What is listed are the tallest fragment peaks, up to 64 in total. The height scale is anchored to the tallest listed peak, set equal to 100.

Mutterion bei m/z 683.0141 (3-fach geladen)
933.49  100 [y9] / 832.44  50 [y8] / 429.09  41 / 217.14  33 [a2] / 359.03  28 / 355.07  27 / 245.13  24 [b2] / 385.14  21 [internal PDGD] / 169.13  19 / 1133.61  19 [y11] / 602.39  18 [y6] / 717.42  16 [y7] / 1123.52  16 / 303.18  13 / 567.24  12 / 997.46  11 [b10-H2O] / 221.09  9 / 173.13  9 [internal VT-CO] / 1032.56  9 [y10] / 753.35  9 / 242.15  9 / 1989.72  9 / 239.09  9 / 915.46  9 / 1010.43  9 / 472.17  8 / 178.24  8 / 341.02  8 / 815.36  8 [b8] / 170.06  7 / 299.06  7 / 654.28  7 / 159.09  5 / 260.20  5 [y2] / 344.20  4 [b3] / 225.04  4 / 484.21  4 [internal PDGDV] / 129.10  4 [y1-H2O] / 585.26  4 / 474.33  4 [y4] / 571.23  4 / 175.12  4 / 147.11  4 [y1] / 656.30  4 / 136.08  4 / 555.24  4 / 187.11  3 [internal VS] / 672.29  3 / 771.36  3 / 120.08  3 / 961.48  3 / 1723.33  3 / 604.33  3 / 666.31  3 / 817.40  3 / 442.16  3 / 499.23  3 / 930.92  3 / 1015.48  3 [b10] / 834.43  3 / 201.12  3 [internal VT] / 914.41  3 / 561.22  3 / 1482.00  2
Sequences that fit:
#1 LMVSPDGDVTVTN(deam)DGATILK 0.99
Modified residues: deamidation on N13
Elemental formula: C87H147N21O33S
Calculated monoisotopic mass: 2046.0191 Da
Precursor mass error: +0.7 ppm
Explained intensity: 51%
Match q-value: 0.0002
Observed mass: 2046.020 Da
Order taken from the database: L1-M2, S4-D8, G15-A16, T17-I18

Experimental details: Organisms in this study: Spodoptera frugiperda and Trichoplusia ni. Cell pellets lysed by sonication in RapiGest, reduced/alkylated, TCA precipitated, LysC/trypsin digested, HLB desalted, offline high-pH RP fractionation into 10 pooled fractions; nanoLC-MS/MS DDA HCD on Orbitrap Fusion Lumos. Protease for the digest: trypsin. Note that fragments of known charge are reported as if singly charged.